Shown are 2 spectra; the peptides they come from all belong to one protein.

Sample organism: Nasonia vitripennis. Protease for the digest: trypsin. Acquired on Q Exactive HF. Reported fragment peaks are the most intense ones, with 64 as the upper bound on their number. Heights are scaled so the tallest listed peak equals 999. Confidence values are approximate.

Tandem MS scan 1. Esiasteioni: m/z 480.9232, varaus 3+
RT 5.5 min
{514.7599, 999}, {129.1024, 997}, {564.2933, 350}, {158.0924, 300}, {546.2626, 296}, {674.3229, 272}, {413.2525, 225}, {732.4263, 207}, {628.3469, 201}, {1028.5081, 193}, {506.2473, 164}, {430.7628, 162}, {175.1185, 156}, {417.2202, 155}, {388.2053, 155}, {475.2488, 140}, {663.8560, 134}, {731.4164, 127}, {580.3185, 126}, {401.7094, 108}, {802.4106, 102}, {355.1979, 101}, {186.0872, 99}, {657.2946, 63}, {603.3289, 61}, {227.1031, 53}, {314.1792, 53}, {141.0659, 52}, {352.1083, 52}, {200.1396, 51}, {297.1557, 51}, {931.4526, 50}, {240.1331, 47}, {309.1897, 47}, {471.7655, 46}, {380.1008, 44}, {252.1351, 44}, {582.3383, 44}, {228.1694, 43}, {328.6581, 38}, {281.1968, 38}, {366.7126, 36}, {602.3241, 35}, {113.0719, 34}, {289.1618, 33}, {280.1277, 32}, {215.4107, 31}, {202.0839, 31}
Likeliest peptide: NAKVPEKQEQNR 99%
Annotation:
{514.7599, 999} (y8(2+)), {129.1024, 997} (n/a), {564.2933, 350} (y9(2+)), {158.0924, 300} (a2), {546.2626, 296} (y4), {674.3229, 272} (y5), {413.2525, 225} (b4), {732.4263, 207} (n/a), {628.3469, 201} (y10(2+)), {1028.5081, 193} (y8), {506.2473, 164} (y8-NH3(2+)), {430.7628, 162} (n/a), {175.1185, 156} (y1), {417.2202, 155} (y3), {388.2053, 155} (n/a), {475.2488, 140} (precursor-NH3(3+)), {663.8560, 134} (y11(2+)), {731.4164, 127} (n/a), {580.3185, 126} (n/a), {401.7094, 108} (y6(2+)), {802.4106, 102} (y6), {355.1979, 101} (int PEK), {186.0872, 99} (b2), {657.2946, 63} (y5-NH3), {603.3289, 61} (n/a), {227.1031, 53} (int PE), {314.1792, 53} (b3), {141.0659, 52} (n/a), {352.1083, 52} (n/a), {200.1396, 51} (int AK), {297.1557, 51} (b3-NH3), {931.4526, 50} (y7), {240.1331, 47} (n/a), {309.1897, 47} (n/a), {471.7655, 46} (n/a), {380.1008, 44} (n/a), {252.1351, 44} (n/a), {582.3383, 44} (n/a), {228.1694, 43} (int KV), {328.6581, 38} (y5-H2O(2+)), {281.1968, 38} (n/a), {366.7126, 36} (n/a), {602.3241, 35} (n/a), {113.0719, 34} (n/a), {289.1618, 33} (y2), {280.1277, 32} (n/a), {215.4107, 31} (n/a), {202.0839, 31} (n/a)

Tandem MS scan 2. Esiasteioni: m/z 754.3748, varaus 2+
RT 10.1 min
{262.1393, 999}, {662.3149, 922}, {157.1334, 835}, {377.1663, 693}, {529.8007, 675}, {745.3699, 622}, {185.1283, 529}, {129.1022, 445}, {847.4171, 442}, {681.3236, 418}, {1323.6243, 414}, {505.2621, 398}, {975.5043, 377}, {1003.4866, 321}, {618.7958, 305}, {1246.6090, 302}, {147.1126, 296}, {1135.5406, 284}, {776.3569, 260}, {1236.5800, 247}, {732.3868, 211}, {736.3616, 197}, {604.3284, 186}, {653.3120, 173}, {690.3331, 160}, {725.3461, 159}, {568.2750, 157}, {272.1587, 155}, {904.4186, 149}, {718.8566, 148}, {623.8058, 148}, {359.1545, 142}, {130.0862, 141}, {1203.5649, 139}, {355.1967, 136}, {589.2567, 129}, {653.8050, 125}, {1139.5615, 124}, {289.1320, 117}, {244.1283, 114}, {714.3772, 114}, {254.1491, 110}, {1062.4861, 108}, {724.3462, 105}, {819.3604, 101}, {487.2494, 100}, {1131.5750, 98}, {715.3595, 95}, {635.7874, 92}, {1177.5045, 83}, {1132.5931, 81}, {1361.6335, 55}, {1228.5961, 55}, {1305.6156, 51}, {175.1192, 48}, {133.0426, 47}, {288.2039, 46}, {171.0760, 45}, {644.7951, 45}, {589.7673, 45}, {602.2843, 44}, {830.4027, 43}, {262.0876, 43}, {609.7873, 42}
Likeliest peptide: ALSTC[Carbamidomethyl]KDQVKDDK 99%
Annotation:
{262.1393, 999} (y2), {662.3149, 922} (y11(2+)), {157.1334, 835} (a2), {377.1663, 693} (y3), {529.8007, 675} (n/a), {745.3699, 622} (precursor-H2O(2+)), {185.1283, 529} (b2), {129.1022, 445} (y1-H2O), {847.4171, 442} (y7), {681.3236, 418} (b12(2+)), {1323.6243, 414} (y11), {505.2621, 398} (y4), {975.5043, 377} (y8), {1003.4866, 321} (b9), {618.7958, 305} (y10(2+)), {1246.6090, 302} (b11), {147.1126, 296} (y1), {1135.5406, 284} (y9), {776.3569, 260} (b7), {1236.5800, 247} (y10), {732.3868, 211} (y6), {736.3616, 197} (n/a), {604.3284, 186} (y5), {653.3120, 173} (y11-H2O(2+)), {690.3331, 160} (n/a), {725.3461, 159} (n/a), {568.2750, 157} (y9(2+)), {272.1587, 155} (b3), {904.4186, 149} (b8), {718.8566, 148} (y12(2+)), {623.8058, 148} (b11(2+)), {359.1545, 142} (y3-H2O), {130.0862, 141} (y1-NH3), {1203.5649, 139} (n/a), {355.1967, 136} (b4-H2O), {589.2567, 129} (n/a), {653.8050, 125} (y11-NH3(2+)), {1139.5615, 124} (n/a), {289.1320, 117} (int C[Carbamidomethyl]K), {244.1283, 114} (y2-H2O), {714.3772, 114} (y6-H2O), {254.1491, 110} (b3-H2O), {1062.4861, 108} (n/a), {724.3462, 105} (n/a), {819.3604, 101} (n/a), {487.2494, 100} (y4-H2O), {1131.5750, 98} (b10), {715.3595, 95} (y6-NH3), {635.7874, 92} (n/a), {1177.5045, 83} (n/a), {1132.5931, 81} (n/a), {1361.6335, 55} (b12), {1228.5961, 55} (b11-H2O), {1305.6156, 51} (y11-H2O), {175.1192, 48} (n/a), {133.0426, 47} (imm(C(cam))), {288.2039, 46} (n/a), {171.0760, 45} (n/a), {644.7951, 45} (n/a), {589.7673, 45} (n/a), {602.2843, 44} (n/a), {830.4027, 43} (n/a), {262.0876, 43} (int TC[Carbamidomethyl]), {609.7873, 42} (y10-H2O(2+))

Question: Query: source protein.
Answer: Putative odorant binding protein 9 (OBP09, G8B1L4).

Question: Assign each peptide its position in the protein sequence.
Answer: NAKVPEKQEQNR (49-60), ALSTCKDQVKDDK (99-111).

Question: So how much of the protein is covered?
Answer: The covered part amounts to 25 of 124 residues (20%).